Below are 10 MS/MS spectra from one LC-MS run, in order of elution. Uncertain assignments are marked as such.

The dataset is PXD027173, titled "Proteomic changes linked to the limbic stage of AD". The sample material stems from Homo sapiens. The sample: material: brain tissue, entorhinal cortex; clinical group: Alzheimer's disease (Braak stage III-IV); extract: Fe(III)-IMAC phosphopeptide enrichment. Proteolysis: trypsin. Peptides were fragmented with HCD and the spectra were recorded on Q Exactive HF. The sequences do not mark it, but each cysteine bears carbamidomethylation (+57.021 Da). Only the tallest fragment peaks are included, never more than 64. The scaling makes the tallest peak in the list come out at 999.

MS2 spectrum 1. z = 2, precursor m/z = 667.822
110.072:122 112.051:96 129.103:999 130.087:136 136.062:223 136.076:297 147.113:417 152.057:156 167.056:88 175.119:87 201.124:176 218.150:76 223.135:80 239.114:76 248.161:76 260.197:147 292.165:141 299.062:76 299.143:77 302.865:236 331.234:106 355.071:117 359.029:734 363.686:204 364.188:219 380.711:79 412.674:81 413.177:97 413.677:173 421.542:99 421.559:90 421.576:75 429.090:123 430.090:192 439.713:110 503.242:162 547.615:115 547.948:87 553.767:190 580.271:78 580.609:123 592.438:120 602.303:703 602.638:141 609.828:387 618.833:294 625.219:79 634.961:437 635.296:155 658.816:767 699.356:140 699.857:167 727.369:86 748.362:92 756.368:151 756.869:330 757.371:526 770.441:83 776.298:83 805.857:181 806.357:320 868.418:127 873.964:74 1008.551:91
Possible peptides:
1. EVTHS[Phospho]AAVEALK	99%
Theoretical neutral mass: 1333.6279 Da
Explained intensity: 31%
Bonds covered: 7 of 11
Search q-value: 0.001
Precursor neutral mass: 1333.629 Da
Peak annotations: {"110.072": "immonium H", "129.103": "y1-H2O", "130.087": "y1-NH3", "147.113": "y1", "201.124": "a2", "260.197": "y2", "331.234": "y3", "503.242": "y9++", "553.767": "y10++", "618.833": "prec-H3PO4++", "658.816": "prec-H2O++", "770.441": "y8-H3PO4", "776.298": "b7", "868.418": "y8", "1008.551": "y10-H3PO4"}

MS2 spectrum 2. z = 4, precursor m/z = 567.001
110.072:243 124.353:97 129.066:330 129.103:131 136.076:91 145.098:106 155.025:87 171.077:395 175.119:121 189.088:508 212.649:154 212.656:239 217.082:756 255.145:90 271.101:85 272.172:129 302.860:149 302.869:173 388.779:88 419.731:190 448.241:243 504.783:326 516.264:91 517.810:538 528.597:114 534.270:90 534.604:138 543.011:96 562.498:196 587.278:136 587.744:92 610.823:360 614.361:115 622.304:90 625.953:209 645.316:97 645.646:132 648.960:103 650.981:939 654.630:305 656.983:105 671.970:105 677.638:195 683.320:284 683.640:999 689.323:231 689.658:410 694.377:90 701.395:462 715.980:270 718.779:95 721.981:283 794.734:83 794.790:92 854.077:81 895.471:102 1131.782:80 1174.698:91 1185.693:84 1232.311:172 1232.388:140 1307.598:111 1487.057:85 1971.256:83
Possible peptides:
1. T[Phospho]N[Deamidated]SSDSERSPDLGHSTQIPR	80%
Precursor neutral mass: 2263.975 Da
Peak annotations: {"110.072": "immonium H", "175.119": "y1", "255.145": "y2-NH3", "272.172": "y2", "419.731": "y7++", "448.241": "y8++", "504.783": "y9++", "562.498": "prec-H2O++++", "610.823": "y11++", "614.361": "y5", "656.983": "y18+++", "701.395": "y6", "895.471": "y8"}

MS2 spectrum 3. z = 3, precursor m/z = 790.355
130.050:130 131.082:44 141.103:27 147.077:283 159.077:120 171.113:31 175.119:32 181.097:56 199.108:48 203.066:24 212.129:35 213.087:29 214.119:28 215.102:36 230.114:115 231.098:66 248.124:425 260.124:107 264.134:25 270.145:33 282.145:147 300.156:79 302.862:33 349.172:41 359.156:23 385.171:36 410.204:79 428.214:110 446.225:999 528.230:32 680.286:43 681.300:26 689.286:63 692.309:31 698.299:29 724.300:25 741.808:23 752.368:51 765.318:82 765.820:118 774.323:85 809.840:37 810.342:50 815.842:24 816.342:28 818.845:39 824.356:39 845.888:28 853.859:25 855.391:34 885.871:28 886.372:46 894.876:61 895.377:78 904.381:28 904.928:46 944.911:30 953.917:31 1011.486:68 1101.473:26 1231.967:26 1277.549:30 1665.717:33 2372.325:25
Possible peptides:
1. SATPATDGRAT[Phospho]PATEESTVPTTQ	80%
Precursor neutral mass: 2368.043 Da
Peak annotations: {"130.050": "y1-NH3", "131.082": "a2", "147.077": "y1", "159.077": "b2", "171.113": "internal TP-CO", "181.097": "internal TP-H2O", "199.108": "internal TP", "230.114": "y2-H2O", "231.098": "y2-NH3", "248.124": "y2", "260.124": "b3", "270.145": "internal ATP", "282.145": "internal PTT-H2O", "300.156": "internal PTT", "349.172": "y3", "385.171": "internal PATD", "410.204": "b5-H2O", "428.214": "b5", "446.225": "y4", "528.230": "internal PATEE", "809.840": "b16-H2O++", "810.342": "b16-H2O++ iso1", "818.845": "b16++", "904.381": "b18-NH3++", "1011.486": "b11-H3PO4", "1277.549": "b13"}

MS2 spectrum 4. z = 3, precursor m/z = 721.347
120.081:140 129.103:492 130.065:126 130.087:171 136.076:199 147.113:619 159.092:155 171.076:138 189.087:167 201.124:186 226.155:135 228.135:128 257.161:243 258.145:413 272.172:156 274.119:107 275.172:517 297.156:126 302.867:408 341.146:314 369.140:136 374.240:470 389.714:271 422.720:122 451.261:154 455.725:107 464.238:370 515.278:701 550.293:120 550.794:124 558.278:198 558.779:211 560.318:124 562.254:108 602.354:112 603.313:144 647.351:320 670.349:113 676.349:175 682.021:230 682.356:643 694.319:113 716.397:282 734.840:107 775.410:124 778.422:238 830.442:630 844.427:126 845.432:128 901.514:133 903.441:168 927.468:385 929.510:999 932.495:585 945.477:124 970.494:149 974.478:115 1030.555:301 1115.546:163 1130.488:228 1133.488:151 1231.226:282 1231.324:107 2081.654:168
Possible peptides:
1. KPTEFIGGVTSTS[Phospho]QSWVQK at M+2	85%
Theoretical neutral mass: 2159.0300 Da
Explained intensity: 52%
Bonds covered: 13 of 18
Precursor neutral mass: 2161.019 Da (M+2 peak)
Peak annotations: {"120.081": "immonium F", "129.103": "y1-H2O", "130.087": "y1-NH3", "147.113": "y1", "159.092": "immonium W", "171.076": "internal TS-H2O", "189.087": "internal TS", "201.124": "internal VT", "226.155": "b2", "228.135": "internal VQ", "257.161": "y2-H2O", "258.145": "y2-NH3", "274.119": "internal SW", "275.172": "y2", "374.240": "y3", "422.720": "y7-H3PO4++", "550.293": "b11-H2O++", "550.794": "b11-H2O++ iso1", "560.318": "y4", "603.313": "b5", "647.351": "y5", "694.319": "y12++", "716.397": "b6", "775.410": "y6", "830.442": "b8", "844.427": "y7-H3PO4", "845.432": "y7-H3PO4 iso1", "901.514": "a9", "929.510": "b9", "945.477": "y8-H3PO4", "1030.555": "b10", "1130.488": "y9"}

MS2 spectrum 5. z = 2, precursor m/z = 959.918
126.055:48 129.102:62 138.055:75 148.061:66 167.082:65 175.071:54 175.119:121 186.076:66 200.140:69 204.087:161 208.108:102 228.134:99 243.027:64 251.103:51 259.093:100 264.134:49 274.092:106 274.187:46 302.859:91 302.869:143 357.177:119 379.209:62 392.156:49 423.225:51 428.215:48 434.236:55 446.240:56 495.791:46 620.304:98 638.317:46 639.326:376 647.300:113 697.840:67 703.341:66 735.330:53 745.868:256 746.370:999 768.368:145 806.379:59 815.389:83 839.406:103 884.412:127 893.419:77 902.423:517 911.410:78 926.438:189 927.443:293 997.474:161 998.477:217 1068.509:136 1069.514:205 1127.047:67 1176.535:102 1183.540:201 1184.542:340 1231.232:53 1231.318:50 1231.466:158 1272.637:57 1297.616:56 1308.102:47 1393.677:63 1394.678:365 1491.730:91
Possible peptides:
1. SSSS[Phospho]PPIDAASAEPYGFR	80%
2. SSS[Phospho]SPPIDAASAEPYGFR	15%
Precursor neutral mass: 1917.821 Da
Peak annotations for the leading candidate: {"175.071": "b2", "175.119": "y1", "379.209": "y3", "423.225": "internal PPID", "638.317": "b7-H3PO4", "639.326": "y5", "745.868": "y14++", "768.368": "y6", "839.406": "y7", "926.438": "y8", "997.474": "y9", "1068.509": "y10", "1183.540": "y11", "1393.677": "y13"}

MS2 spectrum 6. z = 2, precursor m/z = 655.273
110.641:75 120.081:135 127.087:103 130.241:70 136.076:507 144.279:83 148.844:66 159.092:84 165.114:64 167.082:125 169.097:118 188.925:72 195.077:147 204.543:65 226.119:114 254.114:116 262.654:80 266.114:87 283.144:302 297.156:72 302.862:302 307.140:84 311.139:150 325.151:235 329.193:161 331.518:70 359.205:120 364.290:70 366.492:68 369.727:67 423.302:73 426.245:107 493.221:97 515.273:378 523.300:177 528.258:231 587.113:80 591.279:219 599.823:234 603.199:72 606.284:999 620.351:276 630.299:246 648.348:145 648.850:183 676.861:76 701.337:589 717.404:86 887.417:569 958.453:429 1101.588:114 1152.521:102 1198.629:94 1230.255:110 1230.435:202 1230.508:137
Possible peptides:
1. SS[Phospho]PAWADWGPR	75%
2. S[Phospho]SPAWADWGPR	20%
Precursor neutral mass: 1308.531 Da
Peak annotations for the leading candidate: {"159.092": "immonium W", "169.097": "internal PA", "254.114": "b3-H3PO4", "307.140": "y5-NH3++", "325.151": "b4-H3PO4", "329.193": "y3", "515.273": "y4", "528.258": "y9++", "606.284": "prec-H3PO4++", "630.299": "y5", "701.337": "y6", "887.417": "y7", "958.453": "y8"}

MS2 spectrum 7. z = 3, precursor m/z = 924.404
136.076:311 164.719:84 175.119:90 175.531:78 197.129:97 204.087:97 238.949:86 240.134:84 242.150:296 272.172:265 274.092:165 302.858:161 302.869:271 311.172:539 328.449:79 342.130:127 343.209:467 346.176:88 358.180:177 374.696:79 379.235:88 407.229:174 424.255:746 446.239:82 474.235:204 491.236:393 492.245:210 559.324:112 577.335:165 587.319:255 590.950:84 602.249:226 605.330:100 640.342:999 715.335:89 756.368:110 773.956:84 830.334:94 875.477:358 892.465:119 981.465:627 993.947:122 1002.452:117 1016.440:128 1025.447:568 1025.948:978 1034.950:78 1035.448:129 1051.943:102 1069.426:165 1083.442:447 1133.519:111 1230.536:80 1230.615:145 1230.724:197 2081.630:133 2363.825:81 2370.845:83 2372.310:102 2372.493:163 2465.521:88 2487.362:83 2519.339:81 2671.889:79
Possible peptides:
1. GAIYSIPIM[Oxidation]EDGGGGS[Phospho]STPEDPAEAPR at M+1	35%
2. GAIYSIPIM[Oxidation]EDGGGGSST[Phospho]PEDPAEAPR at M+1	25%
3. GAIYSIPIM[Oxidation]EDGGGGSS[Phospho]TPEDPAEAPR at M+1	25%
Precursor neutral mass: 2770.190 Da (M+1 peak)
Peak annotations for the leading candidate: {"136.076": "immonium Y", "175.119": "y1", "242.150": "b3", "272.172": "y2", "342.130": "internal PED", "343.209": "y3", "358.180": "internal PIM[Oxidation]", "474.235": "b5-H2O", "491.236": "y9++", "492.245": "b5", "577.335": "a6", "587.319": "b6-H2O", "602.249": "internal PIM[Oxidation]ED", "605.330": "b6", "640.342": "y6", "981.465": "y9", "1083.442": "y21++"}

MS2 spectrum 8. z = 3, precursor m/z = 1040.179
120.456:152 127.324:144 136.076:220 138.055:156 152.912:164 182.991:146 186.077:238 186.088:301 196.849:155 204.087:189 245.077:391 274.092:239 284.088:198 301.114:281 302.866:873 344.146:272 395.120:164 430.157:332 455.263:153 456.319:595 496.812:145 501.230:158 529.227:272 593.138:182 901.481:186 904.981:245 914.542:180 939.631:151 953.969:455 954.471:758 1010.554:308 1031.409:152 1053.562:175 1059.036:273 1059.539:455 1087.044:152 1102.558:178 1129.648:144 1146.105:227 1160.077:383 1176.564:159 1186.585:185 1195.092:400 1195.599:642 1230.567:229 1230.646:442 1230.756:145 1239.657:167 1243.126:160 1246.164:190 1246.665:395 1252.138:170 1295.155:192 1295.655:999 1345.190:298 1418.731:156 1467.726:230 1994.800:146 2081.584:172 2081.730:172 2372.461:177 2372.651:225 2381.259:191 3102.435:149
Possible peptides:
1. GQDEVSLANSPLPFKQS[Phospho]PIENNSEPLVK at M+1	85%
Theoretical neutral mass: 3116.5067 Da
Explained intensity: 51%
Bonds covered: 10 of 27
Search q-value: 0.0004
Precursor neutral mass: 3117.515 Da (M+1 peak)
Peak annotations: {"186.088": "b2", "284.088": "b3-NH3", "301.114": "b3", "344.146": "internal DEV", "430.157": "b4", "455.263": "internal PLPF", "456.319": "y4", "501.230": "a5", "529.227": "b5", "904.981": "y16-H3PO4++", "953.969": "y16++", "954.471": "y16++ iso1", "1053.562": "y19-H3PO4++", "1059.036": "y18++", "1059.539": "y18++ iso1", "1102.558": "y19++", "1146.105": "y21-H3PO4++", "1186.585": "y21-NH3++", "1195.092": "y21++", "1195.599": "y21++ iso1", "1239.657": "y11", "1243.126": "y22-NH3++", "1246.164": "y23-H3PO4++", "1246.665": "y23-H3PO4++ iso1", "1295.155": "y23++", "1295.655": "y23++ iso1"}

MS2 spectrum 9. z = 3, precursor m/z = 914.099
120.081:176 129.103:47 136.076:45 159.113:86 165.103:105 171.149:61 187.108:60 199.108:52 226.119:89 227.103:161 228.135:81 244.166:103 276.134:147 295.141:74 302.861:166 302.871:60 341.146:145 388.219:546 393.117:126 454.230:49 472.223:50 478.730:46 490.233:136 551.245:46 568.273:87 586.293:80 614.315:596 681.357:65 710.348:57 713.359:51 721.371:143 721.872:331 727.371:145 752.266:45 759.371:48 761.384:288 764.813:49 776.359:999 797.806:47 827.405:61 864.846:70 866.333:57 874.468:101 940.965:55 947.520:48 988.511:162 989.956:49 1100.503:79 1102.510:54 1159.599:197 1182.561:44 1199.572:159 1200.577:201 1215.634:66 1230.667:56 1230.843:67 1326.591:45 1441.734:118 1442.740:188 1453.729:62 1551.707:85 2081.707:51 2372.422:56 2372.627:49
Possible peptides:
1. VVGSM[Oxidation]PTAGS[Phospho]AGSVPENLNLFPEPGSK at M+2	65%
2. VVGSM[Oxidation]PTAGSAGS[Phospho]VPENLNLFPEPGSK at M+2	20%
Precursor neutral mass: 2739.275 Da (M+2 peak)
Peak annotations for the leading candidate: {"120.081": "immonium F", "129.103": "y1-H2O", "171.149": "a2", "341.146": "internal PEN", "388.219": "y4", "454.230": "internal PENL", "472.223": "b5-H2O", "490.233": "b5", "568.273": "internal PENLN", "614.315": "y6", "681.357": "internal PENLNL", "721.371": "y13++", "721.872": "y13++ iso1", "759.371": "b8", "761.384": "y7", "874.468": "y8", "988.511": "y9", "1100.503": "b13-H3PO4", "1199.572": "b14-H3PO4", "1200.577": "b14-H3PO4 iso1", "1215.634": "y11", "1441.734": "y13", "1442.740": "y13 iso1"}

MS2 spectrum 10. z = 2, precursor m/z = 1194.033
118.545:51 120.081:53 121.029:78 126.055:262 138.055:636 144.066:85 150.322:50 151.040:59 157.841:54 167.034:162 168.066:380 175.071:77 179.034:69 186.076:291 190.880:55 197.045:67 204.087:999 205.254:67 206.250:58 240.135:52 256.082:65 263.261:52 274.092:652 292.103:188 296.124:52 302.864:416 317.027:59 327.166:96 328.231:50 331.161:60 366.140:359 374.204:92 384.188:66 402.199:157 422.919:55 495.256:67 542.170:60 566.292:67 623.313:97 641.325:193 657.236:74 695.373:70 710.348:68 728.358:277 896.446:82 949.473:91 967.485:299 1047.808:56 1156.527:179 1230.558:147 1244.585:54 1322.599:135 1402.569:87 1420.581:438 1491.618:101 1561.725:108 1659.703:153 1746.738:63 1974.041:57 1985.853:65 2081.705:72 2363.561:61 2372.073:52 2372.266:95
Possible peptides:
1. SSGVAPAASPAAPS[Phospho]PGSSGGGGFFSSL	85%
Theoretical neutral mass: 2386.0478 Da
Explained intensity: 34%
Bonds covered: 8 of 26
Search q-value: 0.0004
Precursor neutral mass: 2386.051 Da
Peptide ends: one end was not made by the enzyme
Peak annotations: {"120.081": "immonium F", "175.071": "b2", "240.135": "internal APA", "327.166": "internal PAAS", "331.161": "b4", "374.204": "a5", "384.188": "b5-H2O", "402.199": "b5", "495.256": "internal PAASPA", "623.313": "b8-H2O", "641.325": "b8", "710.348": "b9-H2O", "728.358": "b9", "896.446": "b11", "949.473": "b12-H2O", "967.485": "b12", "1156.527": "y13", "1322.599": "y15-H3PO4", "1402.569": "y15-H2O", "1420.581": "y15", "1491.618": "y16", "1561.725": "y18-H3PO4", "1659.703": "y18", "1746.738": "y19", "1985.853": "y22"}